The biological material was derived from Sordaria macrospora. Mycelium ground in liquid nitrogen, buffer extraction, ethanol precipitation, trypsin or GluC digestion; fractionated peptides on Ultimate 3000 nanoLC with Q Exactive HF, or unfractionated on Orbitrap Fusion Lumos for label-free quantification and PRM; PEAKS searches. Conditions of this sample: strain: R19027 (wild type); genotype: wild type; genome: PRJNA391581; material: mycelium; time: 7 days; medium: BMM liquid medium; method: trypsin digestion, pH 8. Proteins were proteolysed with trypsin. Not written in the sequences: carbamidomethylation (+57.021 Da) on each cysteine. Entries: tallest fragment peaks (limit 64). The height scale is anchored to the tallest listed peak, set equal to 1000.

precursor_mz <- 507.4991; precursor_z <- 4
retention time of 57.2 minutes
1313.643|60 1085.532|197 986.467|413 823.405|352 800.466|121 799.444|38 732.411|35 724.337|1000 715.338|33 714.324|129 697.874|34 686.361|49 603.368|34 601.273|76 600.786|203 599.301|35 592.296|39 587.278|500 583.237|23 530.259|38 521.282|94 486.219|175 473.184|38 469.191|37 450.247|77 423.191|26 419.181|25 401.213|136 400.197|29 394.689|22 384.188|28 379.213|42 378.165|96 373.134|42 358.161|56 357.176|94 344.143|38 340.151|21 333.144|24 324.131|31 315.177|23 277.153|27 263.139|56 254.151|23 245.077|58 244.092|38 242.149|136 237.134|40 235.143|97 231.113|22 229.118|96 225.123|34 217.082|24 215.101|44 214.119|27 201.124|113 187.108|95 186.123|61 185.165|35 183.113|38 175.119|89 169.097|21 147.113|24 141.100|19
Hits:
1) IQDELDLDVYVHGEPER, probability 99%
PTMs: none
Chemical formula: C88H135N23O32
Monoisotopic mass: 2025.9643 Da
Intensity explained: 81%
Cleavages seen: 14 of 16
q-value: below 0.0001
Organism: Sordaria macrospora
What each peak is:
  175.119 y1
  401.213 y3
  530.259 y4
  587.278 y5
  724.337 y6
  823.405 y7
  986.467 y8
  1085.532 y9
  600.786 y10^2
  1313.643 y11
  242.149 b2
  357.176 b3
  486.219 b4
  599.301 b5
  714.324 b6
  384.188 y3-17
  225.123 b2-17
  340.151 b3-17
  469.191 b4-17
  187.108 int. DV-28
  201.124 int. LD-28
  215.101 int. DV
  217.082 int. DE-28
  229.118 int. LD
  235.143 int. VY-28
  237.134 int. VH
  244.092 int. QD
  245.077 int. DE
  263.139 int. VY
  324.131 int. HGE
  344.143 int. DLD
  358.161 int. DEL
  373.134 int. QDE
  378.165 int. DVY
  400.197 int. YVH
  473.184 int. DELD